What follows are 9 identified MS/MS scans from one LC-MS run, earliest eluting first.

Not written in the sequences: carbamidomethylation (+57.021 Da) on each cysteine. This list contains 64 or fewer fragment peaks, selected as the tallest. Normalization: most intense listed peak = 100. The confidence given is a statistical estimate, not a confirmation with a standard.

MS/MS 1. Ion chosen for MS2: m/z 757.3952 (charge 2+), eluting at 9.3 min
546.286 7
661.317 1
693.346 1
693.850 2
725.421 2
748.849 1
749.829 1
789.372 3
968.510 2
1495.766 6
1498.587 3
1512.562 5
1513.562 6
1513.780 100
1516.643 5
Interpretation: KPSAELVQDPSGGTK
Probability correct: 90%
Close rivals: nothing close
Mods: none; Molecular formula: C64H108N18O24; Bond coverage: 4 of 14; Stretches of unproven order: P2-V7, P10-K15
Identified fragments:
546.286 7 y6
661.317 1 y7
693.346 1 y14 2+
693.850 2 ?
725.421 2 b7
748.849 1 ?
749.829 1 ?
789.372 3 y8
968.510 2 b9
1495.766 6 ?
1498.587 3 ?
1512.562 5 ?
1513.562 6 ?
1513.780 100 precursor
1516.643 5 ?

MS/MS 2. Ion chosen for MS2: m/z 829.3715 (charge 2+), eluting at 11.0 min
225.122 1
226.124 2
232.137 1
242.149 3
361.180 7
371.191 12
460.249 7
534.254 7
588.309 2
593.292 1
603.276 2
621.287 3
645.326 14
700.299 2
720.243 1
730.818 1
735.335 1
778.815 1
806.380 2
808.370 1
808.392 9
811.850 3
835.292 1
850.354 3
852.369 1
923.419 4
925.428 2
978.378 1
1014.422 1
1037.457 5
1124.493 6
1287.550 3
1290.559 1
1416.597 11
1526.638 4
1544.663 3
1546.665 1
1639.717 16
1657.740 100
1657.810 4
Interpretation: LQEYSNDYGQVEGR
Probability correct: 99%
Close rivals: nothing close
Mods: none; Molecular formula: C70H104N20O27; Bond coverage: 12 of 13; Stretches of unproven order: G13-R14
Identified fragments:
225.122 1 b2-NH3
226.124 2 ?
232.137 1 y2
242.149 3 b2
361.180 7 y3
371.191 12 b3
460.249 7 y4
534.254 7 b4
588.309 2 y5
593.292 1 a5
603.276 2 b5-H2O
621.287 3 b5
645.326 14 y6
700.299 2 ?
720.243 1 ?
730.818 1 ?
735.335 1 b6
778.815 1 ?
806.380 2 ?
808.370 1 ?
808.392 9 y7
811.850 3 ?
835.292 1 ?
850.354 3 b7
852.369 1 ?
923.419 4 y8
925.428 2 ?
978.378 1 ?
1014.422 1 ?
1037.457 5 y9
1124.493 6 y10
1287.550 3 y11
1290.559 1 ?
1416.597 11 y12
1526.638 4 y13-H2O
1544.663 3 y13
1546.665 1 ?
1639.717 16 ?
1657.740 100 precursor
1657.810 4 ?

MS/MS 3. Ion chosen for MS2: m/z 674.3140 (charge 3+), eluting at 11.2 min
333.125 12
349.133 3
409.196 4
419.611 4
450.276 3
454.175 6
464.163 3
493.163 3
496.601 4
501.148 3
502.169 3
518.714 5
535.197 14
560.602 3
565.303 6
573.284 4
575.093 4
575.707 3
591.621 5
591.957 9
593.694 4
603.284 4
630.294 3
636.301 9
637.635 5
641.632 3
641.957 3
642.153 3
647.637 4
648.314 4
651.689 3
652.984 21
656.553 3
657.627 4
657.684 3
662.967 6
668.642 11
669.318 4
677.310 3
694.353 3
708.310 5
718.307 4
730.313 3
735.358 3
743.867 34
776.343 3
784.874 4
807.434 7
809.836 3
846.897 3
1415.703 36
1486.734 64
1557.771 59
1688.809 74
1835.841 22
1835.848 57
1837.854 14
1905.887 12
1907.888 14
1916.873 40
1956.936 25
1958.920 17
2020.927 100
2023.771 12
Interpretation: NAM(ox)MAAGQQSHALEDFKR
Probability correct: 98%
Close rivals: nothing close
Mods: oxidation on M3; Molecular formula: C83H133N27O28S2; Bond coverage: 10 of 17; Stretches of unproven order: G7-A12, F16-R18
Identified fragments:
333.125 12 b3
349.133 3 ?
409.196 4 ?
419.611 4 ?
450.276 3 y3
454.175 6 ?
464.163 3 b4
493.163 3 ?
496.601 4 ?
501.148 3 ?
502.169 3 ?
518.714 5 ?
535.197 14 b5
560.602 3 ?
565.303 6 y4
573.284 4 ?
575.093 4 ?
575.707 3 ?
591.621 5 ?
591.957 9 ?
593.694 4 ?
603.284 4 ?
630.294 3 ?
636.301 9 y17 3+
637.635 5 ?
641.632 3 ?
641.957 3 ?
642.153 3 ?
647.637 4 ?
648.314 4 ?
651.689 3 ?
652.984 21 precursor-CH4SO 3+
656.553 3 ?
657.627 4 ?
657.684 3 ?
662.967 6 ?
668.642 11 precursor-NH3 3+
669.318 4 ?
677.310 3 ?
694.353 3 y5
708.310 5 ?
718.307 4 ?
730.313 3 ?
735.358 3 y13-NH3 2+
743.867 34 y13 2+
776.343 3 ?
784.874 4 ?
807.434 7 y6
809.836 3 ?
846.897 3 ?
1415.703 36 y12
1486.734 64 y13
1557.771 59 y14
1688.809 74 y15
1835.841 22 ?
1835.848 57 y16
1837.854 14 ?
1905.887 12 ?
1907.888 14 ?
1916.873 40 ?
1956.936 25 ?
1958.920 17 ?
2020.927 100 precursor
2023.771 12 ?

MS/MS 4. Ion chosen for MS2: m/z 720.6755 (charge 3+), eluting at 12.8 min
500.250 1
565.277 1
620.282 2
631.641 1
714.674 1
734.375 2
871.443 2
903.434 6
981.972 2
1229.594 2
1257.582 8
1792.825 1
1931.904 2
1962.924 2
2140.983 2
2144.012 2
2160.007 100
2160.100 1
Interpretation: DLSHAPLHGAEEPSVGEVCR
Probability correct: 90%
Close rivals: nothing close
Mods: only the fixed ones; Molecular formula: C90H142N28O32S; Bond coverage: 6 of 19; Stretches of unproven order: D1-L2, S3-L7, G9-A10, P13-V15, G16-R20
Identified fragments:
500.250 1 b10 2+
565.277 1 ?
620.282 2 y5
631.641 1 ?
714.674 1 precursor-H2O 3+
734.375 2 b7
871.443 2 b8
903.434 6 y8
981.972 2 ?
1229.594 2 a12
1257.582 8 b12
1792.825 1 ?
1931.904 2 y18
1962.924 2 ?
2140.983 2 ?
2144.012 2 ?
2160.007 100 precursor
2160.100 1 ?

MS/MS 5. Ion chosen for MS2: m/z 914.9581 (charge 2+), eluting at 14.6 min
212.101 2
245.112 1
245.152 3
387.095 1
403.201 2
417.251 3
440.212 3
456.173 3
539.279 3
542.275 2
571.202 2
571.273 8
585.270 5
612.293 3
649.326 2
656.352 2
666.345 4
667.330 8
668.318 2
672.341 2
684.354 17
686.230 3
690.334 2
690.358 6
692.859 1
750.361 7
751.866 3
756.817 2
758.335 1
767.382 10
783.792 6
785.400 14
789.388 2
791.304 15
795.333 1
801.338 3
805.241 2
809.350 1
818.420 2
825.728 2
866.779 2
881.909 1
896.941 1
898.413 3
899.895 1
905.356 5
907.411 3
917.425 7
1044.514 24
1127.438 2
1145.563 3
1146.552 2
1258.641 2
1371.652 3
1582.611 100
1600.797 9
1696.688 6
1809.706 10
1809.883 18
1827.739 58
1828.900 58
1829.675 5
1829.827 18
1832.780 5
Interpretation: EVVENLTPEQCQAALK
Probability correct: 90%
Close rivals: nothing close
Mods: only the fixed ones; Molecular formula: C77H129N21O28S; Bond coverage: 6 of 15; Stretches of unproven order: E1-V2, V3-N5, P8-E9, C11-K16
Identified fragments:
212.101 2 ?
245.112 1 ?
245.152 3 ?
387.095 1 ?
403.201 2 ?
417.251 3 ?
440.212 3 ?
456.173 3 ?
539.279 3 ?
542.275 2 ?
571.202 2 ?
571.273 8 b5
585.270 5 ?
612.293 3 ?
649.326 2 ?
656.352 2 ?
666.345 4 b6-H2O
667.330 8 b6-NH3
668.318 2 ?
672.341 2 ?
684.354 17 b6
686.230 3 ?
690.334 2 ?
690.358 6 y6
692.859 1 ?
750.361 7 ?
751.866 3 ?
756.817 2 ?
758.335 1 ?
767.382 10 b7-H2O
783.792 6 ?
785.400 14 b7
789.388 2 ?
791.304 15 ?
795.333 1 ?
801.338 3 ?
805.241 2 ?
809.350 1 ?
818.420 2 y7
825.728 2 ?
866.779 2 ?
881.909 1 ?
896.941 1 ?
898.413 3 ?
899.895 1 ?
905.356 5 ?
907.411 3 ?
917.425 7 ?
1044.514 24 y9
1127.438 2 ?
1145.563 3 y10
1146.552 2 ?
1258.641 2 y11
1371.652 3 ?
1582.611 100 ?
1600.797 9 y14
1696.688 6 ?
1809.706 10 ?
1809.883 18 ?
1827.739 58 ?
1828.900 58 precursor
1829.675 5 ?
1829.827 18 ?
1832.780 5 ?

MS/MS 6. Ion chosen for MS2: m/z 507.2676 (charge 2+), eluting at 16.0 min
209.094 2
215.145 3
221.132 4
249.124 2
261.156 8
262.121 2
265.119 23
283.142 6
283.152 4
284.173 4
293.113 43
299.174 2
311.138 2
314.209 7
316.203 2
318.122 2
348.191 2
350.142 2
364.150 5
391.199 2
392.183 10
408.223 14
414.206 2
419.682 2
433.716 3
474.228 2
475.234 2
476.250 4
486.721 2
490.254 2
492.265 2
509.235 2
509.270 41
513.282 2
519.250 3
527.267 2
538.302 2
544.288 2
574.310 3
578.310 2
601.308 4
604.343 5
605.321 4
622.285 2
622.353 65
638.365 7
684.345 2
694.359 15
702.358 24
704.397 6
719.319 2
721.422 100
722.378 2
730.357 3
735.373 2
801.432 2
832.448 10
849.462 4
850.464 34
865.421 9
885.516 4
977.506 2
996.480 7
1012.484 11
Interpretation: YEVLTFNK
Probability correct: 99%
Close rivals: nothing close
Mods: none; Molecular formula: C48H72N10O14; Bond coverage: 6 of 7; Stretches of unproven order: N7-K8
Identified fragments:
209.094 2 ?
215.145 3 ?
221.132 4 ?
249.124 2 int. TF
261.156 8 y2
262.121 2 ?
265.119 23 a2
283.142 6 ?
283.152 4 ?
284.173 4 ?
293.113 43 b2
299.174 2 ?
311.138 2 ?
314.209 7 int. VLT
316.203 2 ?
318.122 2 ?
348.191 2 ?
350.142 2 ?
364.150 5 ?
391.199 2 y3-NH3
392.183 10 b3
408.223 14 y3
414.206 2 ?
419.682 2 ?
433.716 3 ?
474.228 2 ?
475.234 2 ?
476.250 4 int. LTFN
486.721 2 ?
490.254 2 ?
492.265 2 ?
509.235 2 ?
509.270 41 y4
513.282 2 ?
519.250 3 ?
527.267 2 ?
538.302 2 ?
544.288 2 ?
574.310 3 ?
578.310 2 ?
601.308 4 ?
604.343 5 y5-H2O
605.321 4 y5-NH3
622.285 2 ?
622.353 65 y5
638.365 7 ?
684.345 2 ?
694.359 15 ?
702.358 24 ?
704.397 6 y6-NH3
719.319 2 ?
721.422 100 y6
722.378 2 ?
730.357 3 ?
735.373 2 b6-H2O
801.432 2 ?
832.448 10 y7-H2O
849.462 4 ?
850.464 34 y7
865.421 9 ?
885.516 4 ?
977.506 2 ?
996.480 7 ?
1012.484 11 ?

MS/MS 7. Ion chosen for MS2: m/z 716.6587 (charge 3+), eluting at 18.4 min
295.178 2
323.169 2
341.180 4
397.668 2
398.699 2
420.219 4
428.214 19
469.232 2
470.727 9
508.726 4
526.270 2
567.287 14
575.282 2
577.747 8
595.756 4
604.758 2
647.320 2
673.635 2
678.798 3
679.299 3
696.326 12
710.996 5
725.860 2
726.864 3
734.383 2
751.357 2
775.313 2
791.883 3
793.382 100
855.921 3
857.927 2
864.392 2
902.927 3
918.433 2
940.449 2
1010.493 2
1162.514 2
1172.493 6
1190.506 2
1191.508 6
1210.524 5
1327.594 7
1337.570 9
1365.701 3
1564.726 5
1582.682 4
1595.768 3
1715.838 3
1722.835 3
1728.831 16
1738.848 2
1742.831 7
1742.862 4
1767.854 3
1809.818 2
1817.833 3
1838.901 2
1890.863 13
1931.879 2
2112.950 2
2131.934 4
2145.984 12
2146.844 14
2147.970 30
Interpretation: EQYYAHLESSFPEFSASR
Probability correct: 90%
Close rivals: nothing close
Mods: none; Molecular formula: C97H134N24O32; Bond coverage: 8 of 17; Stretches of unproven order: E1-Q2, A5-S10, S15-R18
Identified fragments:
295.178 2 ?
323.169 2 ?
341.180 4 ?
397.668 2 ?
398.699 2 ?
420.219 4 y4
428.214 19 ?
469.232 2 ?
470.727 9 y8 2+
508.726 4 b8-H2O 2+
526.270 2 ?
567.287 14 y5
575.282 2 ?
577.747 8 ?
595.756 4 b10-H2O 2+
604.758 2 b10 2+
647.320 2 ?
673.635 2 ?
678.798 3 ?
679.299 3 y6-NH3
696.326 12 y6
710.996 5 ?
725.860 2 ?
726.864 3 ?
734.383 2 ?
751.357 2 ?
775.313 2 b6-NH3
791.883 3 ?
793.382 100 y7
855.921 3 ?
857.927 2 ?
864.392 2 y15 2+
902.927 3 ?
918.433 2 ?
940.449 2 y8
1010.493 2 ?
1162.514 2 ?
1172.493 6 ?
1190.506 2 b10-H2O
1191.508 6 b10-NH3
1210.524 5 ?
1327.594 7 ?
1337.570 9 b11-H2O
1365.701 3 ?
1564.726 5 y14
1582.682 4 ?
1595.768 3 ?
1715.838 3 ?
1722.835 3 ?
1728.831 16 ?
1738.848 2 ?
1742.831 7 ?
1742.862 4 ?
1767.854 3 ?
1809.818 2 ?
1817.833 3 ?
1838.901 2 ?
1890.863 13 y16
1931.879 2 ?
2112.950 2 ?
2131.934 4 ?
2145.984 12 ?
2146.844 14 ?
2147.970 30 precursor

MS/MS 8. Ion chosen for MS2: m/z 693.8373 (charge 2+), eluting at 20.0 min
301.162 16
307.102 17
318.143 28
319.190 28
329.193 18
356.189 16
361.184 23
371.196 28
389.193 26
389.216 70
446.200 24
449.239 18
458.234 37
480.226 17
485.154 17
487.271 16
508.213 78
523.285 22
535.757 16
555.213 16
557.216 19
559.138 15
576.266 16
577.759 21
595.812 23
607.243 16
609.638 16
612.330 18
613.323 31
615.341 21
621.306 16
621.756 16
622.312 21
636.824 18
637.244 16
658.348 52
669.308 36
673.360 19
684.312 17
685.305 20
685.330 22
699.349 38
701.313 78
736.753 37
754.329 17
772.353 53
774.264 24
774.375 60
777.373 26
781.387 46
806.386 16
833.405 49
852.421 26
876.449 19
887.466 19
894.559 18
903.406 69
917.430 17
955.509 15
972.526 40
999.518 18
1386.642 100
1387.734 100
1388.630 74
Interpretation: DLAALMAGADPDAR
Probability correct: 90%
Close rivals: nothing close
Mods: none; Molecular formula: C57H95N17O21S; Bond coverage: 6 of 13; Stretches of unproven order: D1-A4, G8-D10, D12-R14
Identified fragments:
301.162 16 ?
307.102 17 ?
318.143 28 ?
319.190 28 ?
329.193 18 ?
356.189 16 ?
361.184 23 y3
371.196 28 b4
389.193 26 ?
389.216 70 ?
446.200 24 ?
449.239 18 ?
458.234 37 y4
480.226 17 ?
485.154 17 ?
487.271 16 ?
508.213 78 ?
523.285 22 ?
535.757 16 y11-NH3 2+
555.213 16 ?
557.216 19 ?
559.138 15 ?
576.266 16 ?
577.759 21 ?
595.812 23 ?
607.243 16 ?
609.638 16 ?
612.330 18 ?
613.323 31 ?
615.341 21 ?
621.306 16 ?
621.756 16 ?
622.312 21 ?
636.824 18 ?
637.244 16 ?
658.348 52 ?
669.308 36 ?
673.360 19 ?
684.312 17 ?
685.305 20 ?
685.330 22 precursor-NH3 2+
699.349 38 ?
701.313 78 y7
736.753 37 ?
754.329 17 ?
772.353 53 y8
774.264 24 ?
774.375 60 ?
777.373 26 ?
781.387 46 ?
806.386 16 ?
833.405 49 ?
852.421 26 ?
876.449 19 ?
887.466 19 ?
894.559 18 ?
903.406 69 y9
917.430 17 ?
955.509 15 ?
972.526 40 ?
999.518 18 ?
1386.642 100 ?
1387.734 100 ?
1388.630 74 ?

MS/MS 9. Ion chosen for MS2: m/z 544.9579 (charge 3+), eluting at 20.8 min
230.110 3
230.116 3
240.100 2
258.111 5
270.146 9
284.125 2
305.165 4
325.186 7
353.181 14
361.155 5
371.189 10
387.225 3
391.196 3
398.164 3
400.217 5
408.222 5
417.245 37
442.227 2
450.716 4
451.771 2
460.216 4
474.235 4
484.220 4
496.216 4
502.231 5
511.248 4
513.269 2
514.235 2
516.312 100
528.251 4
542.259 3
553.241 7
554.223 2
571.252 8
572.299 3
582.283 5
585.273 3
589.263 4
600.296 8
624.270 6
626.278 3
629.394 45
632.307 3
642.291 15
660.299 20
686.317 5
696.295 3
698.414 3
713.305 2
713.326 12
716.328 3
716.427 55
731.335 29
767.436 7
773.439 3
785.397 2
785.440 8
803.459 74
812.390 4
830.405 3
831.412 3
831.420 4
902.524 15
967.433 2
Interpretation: EQLMSAAVSSIVIER
Probability correct: 99%
Close rivals: nothing close
Mods: none; Molecular formula: C69H121N19O24S; Bond coverage: 10 of 14; Stretches of unproven order: E1-L3, I13-R15
Identified fragments:
230.110 3 ?
230.116 3 ?
240.100 2 b2-H2O
258.111 5 ?
270.146 9 ?
284.125 2 ?
305.165 4 ?
325.186 7 ?
353.181 14 b3-H2O
361.155 5 int. MSAA
371.189 10 b3
387.225 3 int. VSSI
391.196 3 ?
398.164 3 ?
400.217 5 y3-NH3
408.222 5 ?
417.245 37 y3
442.227 2 ?
450.716 4 ?
451.771 2 y8 2+
460.216 4 ?
474.235 4 a4
484.220 4 b4-H2O
496.216 4 ?
502.231 5 b4
511.248 4 ?
513.269 2 ?
514.235 2 ?
516.312 100 y4
528.251 4 ?
542.259 3 ?
553.241 7 ?
554.223 2 ?
571.252 8 b5-H2O
572.299 3 ?
582.283 5 ?
585.273 3 ?
589.263 4 b5
600.296 8 ?
624.270 6 ?
626.278 3 ?
629.394 45 y5
632.307 3 a6
642.291 15 b6-H2O
660.299 20 b6
686.317 5 ?
696.295 3 ?
698.414 3 y6-H2O
713.305 2 ?
713.326 12 b7-H2O
716.328 3 ?
716.427 55 y6
731.335 29 b7
767.436 7 ?
773.439 3 ?
785.397 2 ?
785.440 8 ?
803.459 74 y7
812.390 4 b8-H2O
830.405 3 b8
831.412 3 ?
831.420 4 ?
902.524 15 y8
967.433 2 ?

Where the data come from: The material is from Akkermansia muciniphila ATCC BAA-835. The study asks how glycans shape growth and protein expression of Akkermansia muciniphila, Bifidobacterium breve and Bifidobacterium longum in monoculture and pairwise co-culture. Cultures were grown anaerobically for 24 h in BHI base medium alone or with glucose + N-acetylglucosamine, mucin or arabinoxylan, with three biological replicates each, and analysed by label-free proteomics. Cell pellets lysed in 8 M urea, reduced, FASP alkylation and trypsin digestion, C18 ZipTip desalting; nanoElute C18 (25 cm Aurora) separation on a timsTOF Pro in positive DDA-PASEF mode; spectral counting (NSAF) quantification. Experimental condition: strain: ATCC BAA-835; treatment: monoculture; medium: BHI base medium; material: cell pellet; time: 24 h. Proteins were proteolysed with trypsin. Measurements were performed with timsTOF Pro as the instrument.